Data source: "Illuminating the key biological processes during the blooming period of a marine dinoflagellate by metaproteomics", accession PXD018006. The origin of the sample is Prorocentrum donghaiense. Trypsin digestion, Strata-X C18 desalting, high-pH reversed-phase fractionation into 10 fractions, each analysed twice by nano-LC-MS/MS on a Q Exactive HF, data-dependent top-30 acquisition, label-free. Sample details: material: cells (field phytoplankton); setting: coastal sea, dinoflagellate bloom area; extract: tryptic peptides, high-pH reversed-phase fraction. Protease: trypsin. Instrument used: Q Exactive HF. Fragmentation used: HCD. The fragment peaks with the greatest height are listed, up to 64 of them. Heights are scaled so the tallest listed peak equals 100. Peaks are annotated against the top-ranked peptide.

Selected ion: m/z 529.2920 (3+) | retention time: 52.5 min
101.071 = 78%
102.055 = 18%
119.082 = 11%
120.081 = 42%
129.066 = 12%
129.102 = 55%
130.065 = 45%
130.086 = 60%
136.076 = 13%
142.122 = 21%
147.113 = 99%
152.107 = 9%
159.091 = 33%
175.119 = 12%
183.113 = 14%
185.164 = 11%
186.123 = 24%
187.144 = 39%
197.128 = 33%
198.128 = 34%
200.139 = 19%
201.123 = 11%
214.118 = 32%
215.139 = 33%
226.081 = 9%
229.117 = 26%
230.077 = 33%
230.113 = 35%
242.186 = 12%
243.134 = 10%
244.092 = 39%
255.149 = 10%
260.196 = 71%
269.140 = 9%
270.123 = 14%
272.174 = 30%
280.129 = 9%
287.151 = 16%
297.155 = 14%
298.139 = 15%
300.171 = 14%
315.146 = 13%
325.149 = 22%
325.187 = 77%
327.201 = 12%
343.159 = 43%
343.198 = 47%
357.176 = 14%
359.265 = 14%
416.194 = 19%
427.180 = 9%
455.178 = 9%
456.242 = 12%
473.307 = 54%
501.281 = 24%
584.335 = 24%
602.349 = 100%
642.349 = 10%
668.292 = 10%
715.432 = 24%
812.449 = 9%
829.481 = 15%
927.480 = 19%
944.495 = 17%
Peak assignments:
| m/z | ion |
|---|---|
| 147.113 | y1 |
| 260.196 | y2 |
| 359.265 | y3 |
| 473.307 | y4 |
| 602.349 | y5 |
| 715.432 | y6 |
| 829.481 | y7 |
| 944.495 | y8 |
| 215.139 | b2 |
| 343.198 | b3 |
| 129.102 | y1-H2O |
| 130.086 | y1-NH3 |
| 242.186 | y2-H2O |
| 584.335 | y5-H2O |
| 812.449 | y7-NH3 |
| 927.480 | y8-NH3 |
| 197.128 | b2-H2O |
| 325.187 | b3-H2O |
| 187.144 | a2 |
| 186.123 | internal NV-CO |
| 201.123 | internal ID-CO |
| 214.118 | internal NV |
| 226.081 | internal EN-H2O |
| 229.117 | internal ID |
| 230.077 | internal DN |
| 230.113 | internal TQ |
| 243.134 | internal LE |
| 244.092 | internal EN |
| 272.174 | internal WI-CO |
| 287.151 | internal QW-CO |
| 300.171 | internal WI |
| 315.146 | internal QW |
| 327.201 | internal NVI |
| 343.159 | internal IDN |
| 357.176 | internal NLE |
| 416.194 | internal TQW |
| 456.242 | internal IDNL |
| 101.071 | immonium Q |
| 102.055 | immonium E |
| 159.091 | immonium W |
Likeliest peptide: LTQWIDNLENVIK
Match probability: 99%
Chemical formula: C72H116N18O22
Calculated mass: 1584.8512 Da
Precursor mass error: +1.9 ppm
Matched intensity: 77%
Bonds covered: 10 of 12
Protein match: Eukaryotic translation initiation factor 3 subunit M (PCOR1329_LOCUS39455, A0ABN9TIM8)
Location: 389-401